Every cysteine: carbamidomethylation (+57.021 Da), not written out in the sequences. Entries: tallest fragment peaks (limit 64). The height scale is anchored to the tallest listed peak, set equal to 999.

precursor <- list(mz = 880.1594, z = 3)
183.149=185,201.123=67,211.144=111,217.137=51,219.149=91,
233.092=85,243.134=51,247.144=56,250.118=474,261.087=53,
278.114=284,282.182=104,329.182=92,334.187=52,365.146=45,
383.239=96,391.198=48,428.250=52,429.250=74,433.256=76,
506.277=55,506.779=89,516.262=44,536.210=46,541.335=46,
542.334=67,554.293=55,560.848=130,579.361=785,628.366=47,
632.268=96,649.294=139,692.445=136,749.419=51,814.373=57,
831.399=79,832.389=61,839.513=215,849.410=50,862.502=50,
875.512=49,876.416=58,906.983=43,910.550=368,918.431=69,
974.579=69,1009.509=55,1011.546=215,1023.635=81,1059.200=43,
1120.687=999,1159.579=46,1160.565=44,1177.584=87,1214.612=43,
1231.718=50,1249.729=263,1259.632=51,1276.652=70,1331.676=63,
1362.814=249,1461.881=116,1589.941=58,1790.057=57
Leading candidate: NYSGNISISLQVLEPIAFIPVHVK, probability 99%
Calculated monoisotopic mass: 2637.4530 Da | Precursor mass error: +1.3 ppm | Intensity explained: 81% | Bond coverage: 16 of 23 | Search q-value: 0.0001 | Observed mass: 2637.456 Da
Peaks accounted for:
183.149,internal PI-CO
201.123,internal IS
211.144,internal PI
243.134,internal LE
250.118,a2
261.087,b2-NH3
278.114,b2
282.182,internal PIA
329.182,internal SLQ
334.187,internal PVH
365.146,b3
383.239,y3
428.250,internal NISI
429.250,internal PIAF
433.256,internal PVHV
536.210,b5
542.334,internal PIAFI
560.848,y10 2+
579.361,y5
632.268,b6-NH3
649.294,b6
692.445,y6
831.399,b8-H2O
832.389,b8-NH3
839.513,y7
849.410,b8
910.550,y8
918.431,b9-H2O
1023.635,y9
1120.687,y10
1159.579,b11-H2O
1160.565,b11-NH3
1177.584,b11
1231.718,y11-H2O
1249.729,y11
1259.632,b12-NH3
1276.652,b12
1362.814,y12
1461.881,y13
1589.941,y14
1790.057,y16

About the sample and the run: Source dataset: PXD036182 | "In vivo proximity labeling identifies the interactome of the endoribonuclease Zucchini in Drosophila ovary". In terms of species, the sample is from Drosophila melanogaster. Recorded for this sample: material: ovary; genotype: transgenic Zucchini-TurboID; treatment: bait: Zucchini-TurboID; extract: streptavidin-enriched biotinylated peptides. Protein cleavage by trypsin. Mass spectrometer: Orbitrap Eclipse. Fragmentation method: HCD.